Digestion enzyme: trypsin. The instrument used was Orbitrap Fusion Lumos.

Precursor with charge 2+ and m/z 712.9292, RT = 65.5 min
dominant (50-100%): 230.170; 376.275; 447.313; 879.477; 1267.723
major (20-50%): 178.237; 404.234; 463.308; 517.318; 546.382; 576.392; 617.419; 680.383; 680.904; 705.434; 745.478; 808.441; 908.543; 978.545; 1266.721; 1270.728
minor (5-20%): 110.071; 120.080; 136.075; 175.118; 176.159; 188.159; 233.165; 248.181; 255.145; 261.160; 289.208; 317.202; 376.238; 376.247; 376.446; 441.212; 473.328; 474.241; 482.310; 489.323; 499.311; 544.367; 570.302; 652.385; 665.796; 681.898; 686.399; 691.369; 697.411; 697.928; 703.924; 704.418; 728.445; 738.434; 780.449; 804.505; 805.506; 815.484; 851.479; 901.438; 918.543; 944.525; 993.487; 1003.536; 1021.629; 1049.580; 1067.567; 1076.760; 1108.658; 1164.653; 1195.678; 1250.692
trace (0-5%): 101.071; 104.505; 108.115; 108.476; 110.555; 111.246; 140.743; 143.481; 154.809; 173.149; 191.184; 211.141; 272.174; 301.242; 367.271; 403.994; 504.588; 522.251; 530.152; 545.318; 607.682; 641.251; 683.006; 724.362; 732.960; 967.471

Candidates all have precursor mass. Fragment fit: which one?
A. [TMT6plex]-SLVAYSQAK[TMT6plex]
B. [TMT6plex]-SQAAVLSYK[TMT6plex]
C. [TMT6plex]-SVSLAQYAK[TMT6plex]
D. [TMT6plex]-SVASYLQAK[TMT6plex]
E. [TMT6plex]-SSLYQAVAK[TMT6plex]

Candidate E. b and y ions matched: 6 for A, 5 for B, 8 for C, 6 for D and 16 for E.

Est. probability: 99%
Peaks accounted for: immonium Q 101.071, immonium Y 136.075, whole tag 230.170, a1 289.208, b1 317.202, a2 376.238, y1 376.275, b2 404.234, y2 447.313, a3 489.323, b3-H2O 499.311, b3 517.318, y3 546.382, y4 617.419, a4 652.385, b4 680.383, parent-H2O²⁺ 703.924, parent-NH3²⁺ 704.418, y5-NH3 728.445, y5 745.478, a5 780.449, b5 808.441, a6 851.479, b6 879.477, y6 908.543, b7 978.545, y7 1021.629, b8 1049.580, y8 1108.658